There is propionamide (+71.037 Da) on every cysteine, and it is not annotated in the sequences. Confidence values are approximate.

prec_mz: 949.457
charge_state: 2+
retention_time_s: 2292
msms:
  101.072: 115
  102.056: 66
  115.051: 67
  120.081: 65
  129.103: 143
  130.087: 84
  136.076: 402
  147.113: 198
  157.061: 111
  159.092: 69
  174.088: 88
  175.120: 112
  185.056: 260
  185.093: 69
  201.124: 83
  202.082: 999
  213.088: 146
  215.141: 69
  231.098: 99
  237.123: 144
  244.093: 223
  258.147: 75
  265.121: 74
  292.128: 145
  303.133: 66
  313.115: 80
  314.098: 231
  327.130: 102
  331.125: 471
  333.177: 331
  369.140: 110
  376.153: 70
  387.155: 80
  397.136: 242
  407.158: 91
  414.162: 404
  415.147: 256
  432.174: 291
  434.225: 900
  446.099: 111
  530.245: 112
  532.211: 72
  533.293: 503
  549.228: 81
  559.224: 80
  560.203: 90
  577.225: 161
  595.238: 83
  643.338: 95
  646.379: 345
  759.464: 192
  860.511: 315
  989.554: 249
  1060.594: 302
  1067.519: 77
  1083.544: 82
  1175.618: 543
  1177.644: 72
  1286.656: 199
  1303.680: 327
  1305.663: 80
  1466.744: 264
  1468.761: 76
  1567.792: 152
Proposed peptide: SNETYQDAETLLVTGEK
Chance of being right: 0.99
Theoretical neutral mass: 1896.8953 Da
Backbone bonds with an ion: 14 of 16
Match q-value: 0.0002
Annotated peaks: {"b2": 202.082, "y4": 434.225, "y11": 1175.618, "y5": 533.293, "b3": 331.125, "b4-H2O": 414.162, "imm(Y)": 136.076, "y6": 646.379, "y3": 333.177, "y12": 1303.680, "y8": 860.511, "y10": 1060.594, "b4": 432.174, "y13": 1466.744, "b2-NH3": 185.056, "b4-NH3": 415.147, "y9": 989.554, "b3-NH3": 314.098, "NE internal": 244.093, "y12-NH3": 1286.656, "y1": 147.113, "y7": 759.464, "b5-H2O": 577.225, "y14": 1567.792, "ET-H2O internal": 213.088, "YQ internal": 292.128, "TY-CO internal": 237.123, "y1-H2O": 129.103, "imm(Q)": 101.072, "ET internal": 231.098, "y12-H2O++": 643.338, "YQD internal": 407.158, "a2": 174.088, "y1-NH3": 130.087, "b5": 595.238, "VT internal": 201.124, "b3-H2O": 313.115, "y2-H2O": 258.147, "TY internal": 265.121, "TL internal": 215.141, "imm(E)": 102.056, "a3": 303.133}

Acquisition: Digestion: trypsin. Tandem mass spectra were obtained on Q Exactive.